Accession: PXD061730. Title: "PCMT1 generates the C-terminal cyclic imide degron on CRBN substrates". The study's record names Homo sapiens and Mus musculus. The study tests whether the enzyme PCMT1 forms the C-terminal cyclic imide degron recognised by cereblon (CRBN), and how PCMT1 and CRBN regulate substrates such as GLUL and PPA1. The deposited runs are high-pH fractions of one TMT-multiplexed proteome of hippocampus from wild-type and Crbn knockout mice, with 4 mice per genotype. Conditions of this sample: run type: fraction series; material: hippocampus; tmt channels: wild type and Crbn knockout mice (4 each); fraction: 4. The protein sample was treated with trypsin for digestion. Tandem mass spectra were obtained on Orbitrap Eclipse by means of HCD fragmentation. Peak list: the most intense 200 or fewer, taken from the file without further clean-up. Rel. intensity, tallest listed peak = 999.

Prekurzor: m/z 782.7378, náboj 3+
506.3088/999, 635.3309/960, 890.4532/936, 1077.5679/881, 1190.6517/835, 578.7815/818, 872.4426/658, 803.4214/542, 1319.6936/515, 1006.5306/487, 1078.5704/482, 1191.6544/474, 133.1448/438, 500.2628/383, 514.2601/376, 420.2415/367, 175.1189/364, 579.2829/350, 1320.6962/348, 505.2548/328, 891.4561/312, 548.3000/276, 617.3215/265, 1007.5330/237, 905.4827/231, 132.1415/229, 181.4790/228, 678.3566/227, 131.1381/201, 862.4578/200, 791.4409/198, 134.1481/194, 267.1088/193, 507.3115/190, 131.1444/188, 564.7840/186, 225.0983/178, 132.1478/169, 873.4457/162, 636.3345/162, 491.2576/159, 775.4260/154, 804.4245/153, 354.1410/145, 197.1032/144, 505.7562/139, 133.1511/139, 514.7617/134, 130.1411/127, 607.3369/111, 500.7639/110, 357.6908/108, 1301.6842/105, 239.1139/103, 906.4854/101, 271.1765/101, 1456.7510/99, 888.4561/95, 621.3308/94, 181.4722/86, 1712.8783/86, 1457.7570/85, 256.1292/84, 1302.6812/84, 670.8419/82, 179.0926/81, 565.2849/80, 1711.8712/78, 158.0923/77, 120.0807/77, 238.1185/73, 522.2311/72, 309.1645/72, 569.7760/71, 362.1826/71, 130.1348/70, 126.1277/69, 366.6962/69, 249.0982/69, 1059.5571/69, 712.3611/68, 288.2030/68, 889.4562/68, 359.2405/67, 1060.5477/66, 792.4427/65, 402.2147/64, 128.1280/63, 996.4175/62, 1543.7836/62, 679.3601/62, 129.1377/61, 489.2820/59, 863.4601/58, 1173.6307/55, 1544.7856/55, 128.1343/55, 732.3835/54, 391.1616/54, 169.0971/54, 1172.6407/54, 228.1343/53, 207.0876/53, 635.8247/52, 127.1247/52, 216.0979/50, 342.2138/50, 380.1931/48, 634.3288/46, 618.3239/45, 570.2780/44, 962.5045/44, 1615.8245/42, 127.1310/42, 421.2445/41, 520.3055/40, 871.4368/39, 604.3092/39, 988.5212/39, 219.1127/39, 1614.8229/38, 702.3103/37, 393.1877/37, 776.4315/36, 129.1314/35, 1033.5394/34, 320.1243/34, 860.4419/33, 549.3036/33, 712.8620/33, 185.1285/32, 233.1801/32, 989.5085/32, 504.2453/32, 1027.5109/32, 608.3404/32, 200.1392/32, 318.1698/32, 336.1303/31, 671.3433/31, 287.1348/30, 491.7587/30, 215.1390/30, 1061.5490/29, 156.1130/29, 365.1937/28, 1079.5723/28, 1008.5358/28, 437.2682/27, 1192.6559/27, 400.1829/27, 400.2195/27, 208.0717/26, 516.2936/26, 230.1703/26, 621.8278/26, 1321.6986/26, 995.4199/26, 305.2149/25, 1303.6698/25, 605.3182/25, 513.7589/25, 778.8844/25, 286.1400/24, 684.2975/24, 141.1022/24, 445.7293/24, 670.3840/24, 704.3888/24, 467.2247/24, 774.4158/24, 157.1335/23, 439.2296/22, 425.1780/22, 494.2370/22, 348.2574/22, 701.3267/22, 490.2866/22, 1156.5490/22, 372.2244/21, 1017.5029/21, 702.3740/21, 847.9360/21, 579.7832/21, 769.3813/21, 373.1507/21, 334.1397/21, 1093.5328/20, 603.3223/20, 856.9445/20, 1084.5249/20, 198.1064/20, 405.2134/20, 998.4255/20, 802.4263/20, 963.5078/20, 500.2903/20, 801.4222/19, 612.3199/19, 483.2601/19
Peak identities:
- 175.12: y(1) +R
- 288.20: y(2) +L
- 359.24: y(3) +A
- 506.31: y(4) +F
- 621.33: y(5) +D
- 678.36: y(6) +G
- 791.44: y(7) +L
- 905.48: y(8) +N
- 1006.53: y(9) +T
- 1077.57: y(10) +A
- 1190.65: y(11) +I
- 1319.69: y(12) +E
- 1456.75: y(13) +H
- 1543.78: y(14) +S
- 1614.82: y(15) +A
- 1711.87: y(16) +P
- 420.24: b(1) +(tmtpro)-D
- 548.30: b(2) +Q
- 635.33: b(3) +S
- 732.38: b(4) +P
- 803.42: b(5) +A
- 890.45: b(6) +S
- 1027.51: b(7) +H
- 514.26: b(7) 2+
- 1156.55: b(8) +E
- 578.78: b(8) 2+
- 670.84: b(10) 2+ +IA
- 158.09: y(1)-NH3
- 271.18: y(2)-NH3
- 342.21: y(3)-NH3
- 489.28: y(4)-NH3
- 603.32: y(5)-H2O
- 604.31: y(5)-NH3
- 774.42: y(7)-NH3
- 888.46: y(8)-NH3
- 988.52: y(9)-H2O
- 989.51: y(9)-NH3
- 1059.56: y(10)-H2O
- 1060.55: y(10)-NH3
- 1172.64: y(11)-H2O
- 1173.63: y(11)-NH3
- 1301.68: y(12)-H2O
- 847.94: y(16)-NH3 2+
- 617.32: b(3)-H2O
- 872.44: b(6)-H2O
- 505.25: b(7)-H2O 2+
- 569.78: b(8)-H2O 2+
- 712.36: b(11)-H2O 2+
- 769.38: b(12)-H2O 2+
- 520.31: a(2)
- 607.34: a(3)
- 704.39: a(4)
- 775.43: a(5)
- 862.46: a(6)
- 141.10: internal PA-CO
- 157.13: internal IA-CO
- 169.10: internal PA
- 185.13: internal IA
- 197.10: internal SH-CO
- 200.14: internal NL-CO
- 207.09: internal SH-H2O
- 216.10: internal QS
- 219.11: internal FA
- 225.10: internal SH
- 228.13: internal NL
- 238.12: internal SPA-H2O
- 239.11: internal HE-CO
- 249.10: internal HE-H2O
- 256.13: internal SPA
- 267.11: internal HE
- 286.14: internal LGD
- 287.13: internal ATN
- 320.12: internal GDF
- 334.14: internal DFA
- 336.13: internal SHE-H2O
- 354.14: internal SHE
- 362.18: internal HEI-H2O
- 380.19: internal HEI
- 391.16: internal GDFA
- 393.19: internal PASH
- 400.18: internal NLGD
- 400.22: internal IATN
- 425.18: internal ASHE
- 467.22: internal SHEI
- 522.23: internal PASHE
- 120.08: immonium F
- 305.21: intact tag
- 126.13: reporter
- 127.12: reporter
- 127.13: reporter
- 128.13: reporter
- 128.13: reporter
- 129.13: reporter
- 129.14: reporter
- 130.13: reporter
- 130.14: reporter
- 131.14: reporter
- 131.14: reporter
- 132.14: reporter
- 132.15: reporter
- 133.14: reporter
- 133.15: reporter
- 134.15: reporter
- 198.11: internal SH-CO iso1
- 421.24: b(1) iso1
- 490.29: y(4)-NH3 iso1
- 505.76: b(7)-H2O 2+ iso1
- 507.31: y(4) iso1
- 514.76: b(7) 2+ iso1
- 549.30: b(2) iso1
- 570.28: b(8)-H2O 2+ iso1
- 579.28: b(8) 2+ iso1
- 579.78: b(8) 2+ iso2
- 605.32: y(5)-NH3 iso1
- 608.34: a(3) iso1
- 618.32: b(3)-H2O iso1
- 636.33: b(3) iso1
- 671.34: b(10) 2+ iso1
- 679.36: y(6) iso1
- 712.86: b(11)-H2O 2+ iso1
- 776.43: a(5) iso1
- 792.44: y(7) iso1
- 804.42: b(5) iso1
- 863.46: a(6) iso1
- 873.45: b(6)-H2O iso1
- 889.46: y(8)-NH3 iso1
- 891.46: b(6) iso1
- 906.49: y(8) iso1
- 1007.53: y(9) iso1
- 1008.54: y(9) iso2
- 1061.55: y(10)-NH3 iso1
- 1078.57: y(10) iso1
- 1079.57: y(10) iso2
- 1191.65: y(11) iso1
- 1192.66: y(11) iso2
- 1302.68: y(12)-H2O iso1
- 1320.70: y(12) iso1
- 1321.70: y(12) iso2
- 1457.76: y(13) iso1
- 1544.79: y(14) iso1
- 1615.82: y(15) iso1
- 1712.88: y(16) iso1
Suggested sequence: (tmtpro)-DQSPASHEIATNLGDFALR
Certainty: toss-up, 50%
Alternative assignments: (tmtpro)-DQSPASHEIATNLGDFAIR, toss-up, 50%
Neutral mass: 2345.192 Da